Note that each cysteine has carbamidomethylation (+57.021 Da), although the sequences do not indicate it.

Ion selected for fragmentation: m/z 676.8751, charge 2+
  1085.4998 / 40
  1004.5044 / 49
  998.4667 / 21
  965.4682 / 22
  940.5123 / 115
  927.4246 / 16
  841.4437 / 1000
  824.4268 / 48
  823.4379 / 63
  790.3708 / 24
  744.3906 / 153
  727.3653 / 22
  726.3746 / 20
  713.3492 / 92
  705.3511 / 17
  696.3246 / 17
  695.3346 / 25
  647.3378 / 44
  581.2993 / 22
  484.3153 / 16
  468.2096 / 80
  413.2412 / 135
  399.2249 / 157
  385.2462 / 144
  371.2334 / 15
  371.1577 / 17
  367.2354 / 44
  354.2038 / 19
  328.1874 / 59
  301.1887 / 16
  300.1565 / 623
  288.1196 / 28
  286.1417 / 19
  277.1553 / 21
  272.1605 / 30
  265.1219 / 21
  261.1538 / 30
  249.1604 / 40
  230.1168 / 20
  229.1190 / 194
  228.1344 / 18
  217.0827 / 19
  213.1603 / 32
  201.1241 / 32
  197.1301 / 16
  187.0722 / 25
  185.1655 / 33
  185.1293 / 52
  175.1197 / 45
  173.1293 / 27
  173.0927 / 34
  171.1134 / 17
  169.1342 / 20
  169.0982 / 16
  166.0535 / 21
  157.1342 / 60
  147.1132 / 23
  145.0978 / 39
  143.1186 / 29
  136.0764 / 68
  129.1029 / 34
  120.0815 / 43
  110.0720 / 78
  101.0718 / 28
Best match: IDAIVPPGTDLNK
Assignment confidence: very high
Modified residues: none | Elemental formula: C60H101N15O20 | Mass error: +0.7 ppm | Cleavages seen: 8 of 12 | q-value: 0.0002 | Protein match: General stress protein 69 (yhdN6, A0ABY3Z2I5) | Location: 305-317 | Protein's organism: Streptomyces rimosus | Residues the ladder does not order: I1-D2, G8-L11
Identified fragments: y1-H2O = 129.1029; y1 = 147.1132; internal-AI-CO = 157.1342; internal-VP-CO = 169.1342; internal-AI = 185.1293; internal-IV-CO = 185.1655; internal-DA = 187.0722; internal-VP = 197.1301; a2 = 201.1241; internal-IV = 213.1603; internal-TD = 217.0827; internal-LN = 228.1344; b2 = 229.1190; y2 = 261.1538; a3 = 272.1605; b3 = 300.1565; internal-PGTD = 371.1577; a4 = 385.2462; internal-DAIV = 399.2249; b4 = 413.2412; internal-PPGTD = 468.2096; y6 = 647.3378; y7-H2O = 726.3746; y7-NH3 = 727.3653; y7 = 744.3906; y8-H2O = 823.4379; y8 = 841.4437; y9 = 940.5123

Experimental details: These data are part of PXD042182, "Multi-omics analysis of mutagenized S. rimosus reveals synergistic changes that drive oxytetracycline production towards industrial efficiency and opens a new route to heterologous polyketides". The analysed material came from Streptomyces rimosus subsp. rimosus. Experimental condition: material: cells. The digest was prepared with trypsin. Recorded on Q Exactive HF. Charge deconvolution was applied to those fragments whose charge was readable.